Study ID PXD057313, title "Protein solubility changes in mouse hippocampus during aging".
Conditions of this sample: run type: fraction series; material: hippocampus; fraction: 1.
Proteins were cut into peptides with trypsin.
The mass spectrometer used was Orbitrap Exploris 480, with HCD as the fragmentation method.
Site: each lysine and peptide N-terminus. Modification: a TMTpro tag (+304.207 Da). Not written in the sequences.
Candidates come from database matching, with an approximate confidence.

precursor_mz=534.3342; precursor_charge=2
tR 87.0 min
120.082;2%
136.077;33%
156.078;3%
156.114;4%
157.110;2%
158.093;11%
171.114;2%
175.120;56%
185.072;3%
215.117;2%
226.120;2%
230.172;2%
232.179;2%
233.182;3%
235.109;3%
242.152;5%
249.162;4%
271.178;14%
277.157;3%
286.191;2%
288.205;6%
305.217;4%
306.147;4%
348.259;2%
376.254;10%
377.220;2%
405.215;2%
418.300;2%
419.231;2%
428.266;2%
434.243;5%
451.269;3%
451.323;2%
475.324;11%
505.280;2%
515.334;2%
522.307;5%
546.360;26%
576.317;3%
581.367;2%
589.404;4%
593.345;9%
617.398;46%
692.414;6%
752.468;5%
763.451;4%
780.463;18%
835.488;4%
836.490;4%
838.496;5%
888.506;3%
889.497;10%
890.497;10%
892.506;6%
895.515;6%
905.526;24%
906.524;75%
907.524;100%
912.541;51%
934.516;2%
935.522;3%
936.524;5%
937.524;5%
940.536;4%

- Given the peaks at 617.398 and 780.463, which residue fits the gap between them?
  Measured gap 163.065 versus residue mass 163.063: a match to tyrosine (Y).

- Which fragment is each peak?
  175.120,y1 +R
288.205,y2 +L
451.269,y3 +Y
522.307,y4 +A
593.345,y5 +A
692.414,y6 +V
376.254,b1 +A
475.324,b2 +V
546.360,b3 +A
617.398,b4 +A
780.463,b5 +Y
157.110,y1-H2O
158.093,y1-NH3
271.178,y2-NH3
434.243,y3-NH3
505.280,y4-NH3
576.317,y5-NH3
348.259,a1
589.404,a4
752.468,a5
242.152,internal-VAA
306.147,internal-AAY
405.215,internal-VAAY
419.231,internal-AAYL
136.077,imm(Y)
305.217,tag ion

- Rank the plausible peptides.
  AVAAYLR
Estimated confidence: confident, 99%

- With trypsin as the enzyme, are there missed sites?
  None were missed.